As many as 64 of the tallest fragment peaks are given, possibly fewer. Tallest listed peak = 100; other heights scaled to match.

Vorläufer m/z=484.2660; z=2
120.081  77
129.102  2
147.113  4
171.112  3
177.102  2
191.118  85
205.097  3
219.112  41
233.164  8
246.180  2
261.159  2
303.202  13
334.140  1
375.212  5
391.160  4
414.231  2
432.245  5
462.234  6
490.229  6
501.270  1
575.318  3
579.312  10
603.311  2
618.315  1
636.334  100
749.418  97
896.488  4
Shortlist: {"AFIGFEGVK": "almost certain"}
Precursor error: -0.0 ppm
Bond coverage: 8 of 8
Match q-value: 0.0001
Protein: Desmoplakin (DSP, P15924)
Residues: 2694-2702
Species: Homo sapiens
Measured neutral mass: 966.517 Da
Stretches of unproven order: none
Explained peaks: 120.081 [Imm-F], 129.102 [y1-18], 147.113 [y1], 171.112 [internal IG], 177.102 [internal GF-28], 191.118 [a2], 205.097 [internal GF], 219.112 [b2], 233.164 [internal FI-28], 246.180 [y2], 261.159 [internal FI], 303.202 [y3], 334.140 [internal GFE], 375.212 [y7(2+)], 391.160 [internal GFEG], 414.231 [y4-18], 432.245 [y4], 579.312 [y5], 636.334 [y6], 749.418 [y7], 896.488 [y8]

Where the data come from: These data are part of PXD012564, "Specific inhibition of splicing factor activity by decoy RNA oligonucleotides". In terms of species, the sample is from Homo sapiens. Recorded for this sample: strain: HEK293; material: nuclear extract; extract: biotinylated RNA oligonucleotide pull-down. Proteolysis was carried out with trypsin. The experiment used Q Exactive as its mass spectrometer. Fragment m/z values are singly charged equivalents where a charge could be assigned, and as recorded otherwise.